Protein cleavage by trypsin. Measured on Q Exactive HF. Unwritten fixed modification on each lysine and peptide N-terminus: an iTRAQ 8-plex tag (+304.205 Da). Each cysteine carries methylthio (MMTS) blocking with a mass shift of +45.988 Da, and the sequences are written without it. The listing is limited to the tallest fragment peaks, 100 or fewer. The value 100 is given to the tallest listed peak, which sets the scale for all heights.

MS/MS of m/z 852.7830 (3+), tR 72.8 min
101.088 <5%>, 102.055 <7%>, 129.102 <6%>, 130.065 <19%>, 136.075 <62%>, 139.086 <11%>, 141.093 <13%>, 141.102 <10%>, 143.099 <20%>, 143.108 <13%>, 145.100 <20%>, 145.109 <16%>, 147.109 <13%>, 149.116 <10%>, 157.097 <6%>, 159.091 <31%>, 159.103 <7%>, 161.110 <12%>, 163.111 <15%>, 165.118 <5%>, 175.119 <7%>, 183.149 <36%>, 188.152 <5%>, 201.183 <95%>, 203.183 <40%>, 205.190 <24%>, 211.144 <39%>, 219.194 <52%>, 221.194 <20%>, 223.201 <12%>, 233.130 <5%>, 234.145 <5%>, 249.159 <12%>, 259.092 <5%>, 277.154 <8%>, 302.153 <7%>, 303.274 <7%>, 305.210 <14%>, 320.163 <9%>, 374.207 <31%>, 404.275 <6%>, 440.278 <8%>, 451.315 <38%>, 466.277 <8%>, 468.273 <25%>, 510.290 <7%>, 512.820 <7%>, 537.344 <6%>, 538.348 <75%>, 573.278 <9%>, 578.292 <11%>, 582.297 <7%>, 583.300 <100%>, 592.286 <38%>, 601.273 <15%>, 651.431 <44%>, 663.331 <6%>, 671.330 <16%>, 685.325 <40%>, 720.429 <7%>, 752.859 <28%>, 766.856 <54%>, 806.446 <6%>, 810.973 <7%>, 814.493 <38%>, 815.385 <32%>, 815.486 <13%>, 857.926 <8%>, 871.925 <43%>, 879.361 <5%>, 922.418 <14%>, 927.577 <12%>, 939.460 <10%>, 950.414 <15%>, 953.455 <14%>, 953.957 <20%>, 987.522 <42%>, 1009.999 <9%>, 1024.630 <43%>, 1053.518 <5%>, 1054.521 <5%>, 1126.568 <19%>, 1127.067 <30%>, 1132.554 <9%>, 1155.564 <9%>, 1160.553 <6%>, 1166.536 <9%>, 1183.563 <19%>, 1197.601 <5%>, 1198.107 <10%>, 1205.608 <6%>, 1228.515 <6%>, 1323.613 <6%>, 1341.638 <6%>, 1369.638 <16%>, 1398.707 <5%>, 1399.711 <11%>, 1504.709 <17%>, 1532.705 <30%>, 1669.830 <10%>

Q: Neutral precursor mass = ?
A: 2555.327 Da = 3 × (m/z − 1.00728).

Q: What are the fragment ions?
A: 451.32: y1+; 538.35: y2+; 651.43: y3+; 814.49: y4+; 927.58: y5+; 1024.63: y6+; 512.82: y6++; 987.52: y12++; 468.27: b1+; 583.30: b2+; 1054.52: b5+; 1183.56: b6+; 592.29: b6++; 1369.64: b7+; 685.33: b7++; 1532.71: b8+; 766.86: b8++; 815.39: b9++; 871.93: b10++; 953.46: b11++; 1010.00: b12++; 1053.52: b13++; 1166.54: b6-NH3+; 440.28: a1+; 1155.56: a6+; 1341.64: a7+; 1504.71: a8+; 183.15: int PL-CO; 211.14: int PL; 249.16: int LY-CO; 259.09: int EE; 277.15: int LY; 374.21: int YPL; 601.27: int WREE; 102.06: immonium E; 136.08: immonium Y; 159.09: immonium W; 305.21: cleaved tag; 953.96: b11++ isotope

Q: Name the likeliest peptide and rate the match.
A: YDWREEWYPLYLSK
How sure: 99%

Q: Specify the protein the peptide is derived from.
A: Rieske domain-containing protein (LOC123128736, A0A3B6NVK8), residues 88 to 101; the same sequence is also encoded elsewhere (other genes: 2).

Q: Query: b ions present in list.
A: b1, b2, b5, b6, b7, b8, b9, b10, b11, b12 and b13.

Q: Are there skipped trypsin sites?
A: The missed-cleavage count is 1, with no cut after R4.

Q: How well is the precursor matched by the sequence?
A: Calculated m/z 852.7843 implies an error of -1.5 ppm.